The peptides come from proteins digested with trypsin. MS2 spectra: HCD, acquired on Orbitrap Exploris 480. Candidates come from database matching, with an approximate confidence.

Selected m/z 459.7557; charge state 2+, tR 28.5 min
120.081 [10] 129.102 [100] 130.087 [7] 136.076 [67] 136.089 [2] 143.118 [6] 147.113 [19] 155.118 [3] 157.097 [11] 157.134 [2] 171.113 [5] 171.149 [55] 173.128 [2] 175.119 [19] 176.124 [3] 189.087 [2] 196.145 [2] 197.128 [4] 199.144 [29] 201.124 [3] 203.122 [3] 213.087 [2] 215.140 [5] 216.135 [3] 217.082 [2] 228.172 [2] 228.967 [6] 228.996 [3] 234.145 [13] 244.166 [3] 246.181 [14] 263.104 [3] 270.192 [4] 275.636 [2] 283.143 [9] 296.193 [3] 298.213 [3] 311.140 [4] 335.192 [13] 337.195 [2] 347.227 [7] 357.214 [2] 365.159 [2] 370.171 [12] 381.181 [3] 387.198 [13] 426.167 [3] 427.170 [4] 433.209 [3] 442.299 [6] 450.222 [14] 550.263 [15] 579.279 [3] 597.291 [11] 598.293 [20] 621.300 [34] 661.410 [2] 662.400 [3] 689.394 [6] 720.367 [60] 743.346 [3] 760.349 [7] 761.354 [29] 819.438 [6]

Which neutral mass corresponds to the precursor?
The m/z less the proton mass (1.00728), all multiplied by 2, is 917.497 Da.

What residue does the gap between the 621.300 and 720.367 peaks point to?
The gap is 99.067, which matches valine (V), residue mass 99.068.

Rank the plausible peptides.
VVVAYPDR (firm, 99%)

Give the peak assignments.
Y immonium (136.076), y6+ (720.367), a2+ (171.149), y5+ (621.300), b2+ (199.144), y1+ (175.119), y4+ (550.263), y3+ (387.198), y3-NH3+ (370.171), internal VA-CO (143.118), y7+ (819.438), internal VA (171.113), b3+ (298.213), y1+ iso1 (176.124), y4++ (275.636), internal PD (213.087)

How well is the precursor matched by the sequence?
The deviation from the calculated m/z of 459.7558 is -0.2 ppm.

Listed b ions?
b2 and b3.

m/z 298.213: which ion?
The m/z 298.213 peak is b3+, meaning the first 3 residues (VVV), charge 1+.

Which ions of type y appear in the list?
y1, y3, y4, y5, y6 and y7.